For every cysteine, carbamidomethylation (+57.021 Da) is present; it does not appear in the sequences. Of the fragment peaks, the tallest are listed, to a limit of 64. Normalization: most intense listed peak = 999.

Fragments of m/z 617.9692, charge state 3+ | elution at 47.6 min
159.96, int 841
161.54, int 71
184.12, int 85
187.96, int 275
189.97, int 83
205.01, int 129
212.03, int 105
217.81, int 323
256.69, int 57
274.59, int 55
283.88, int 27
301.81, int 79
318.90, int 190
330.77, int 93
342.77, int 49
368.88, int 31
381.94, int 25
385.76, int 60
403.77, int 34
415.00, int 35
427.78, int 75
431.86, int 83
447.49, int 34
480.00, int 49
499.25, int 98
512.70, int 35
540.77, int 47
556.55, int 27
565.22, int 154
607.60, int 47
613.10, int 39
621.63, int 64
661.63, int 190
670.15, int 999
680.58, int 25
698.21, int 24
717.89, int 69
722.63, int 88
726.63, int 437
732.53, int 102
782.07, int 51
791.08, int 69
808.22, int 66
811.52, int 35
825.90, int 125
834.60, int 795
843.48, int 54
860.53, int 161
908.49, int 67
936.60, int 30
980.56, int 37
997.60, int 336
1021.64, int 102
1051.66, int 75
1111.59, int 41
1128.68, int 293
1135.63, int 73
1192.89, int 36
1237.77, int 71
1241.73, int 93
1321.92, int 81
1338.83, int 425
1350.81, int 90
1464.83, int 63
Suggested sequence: M[+15.9949]GPLQGDGGPALGGADVAPR
ID confidence: low
Competing matches: WRRMYVGECQGPGVR with an M+1 precursor (very low)
The evidence is split between these peptides.
Neutral mass: 1850.886 Da
Ions assigned for the first candidate: b(11) (997.60); b(2) (205.01); b(11)++ (499.25); b(18)++ (791.08); b(18)-H2O++ (782.07); y(12)++ (540.77); b(7)-NH3 (698.21)

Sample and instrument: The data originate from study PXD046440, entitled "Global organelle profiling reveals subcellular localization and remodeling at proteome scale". Species in the dataset: Homo sapiens and Human coronavirus OC43. Peptides were produced with trypsin as the protease. Instrument and fragmentation method: Orbitrap Fusion Lumos, HCD. Expect fragment mass errors of up to 0.5 m/z.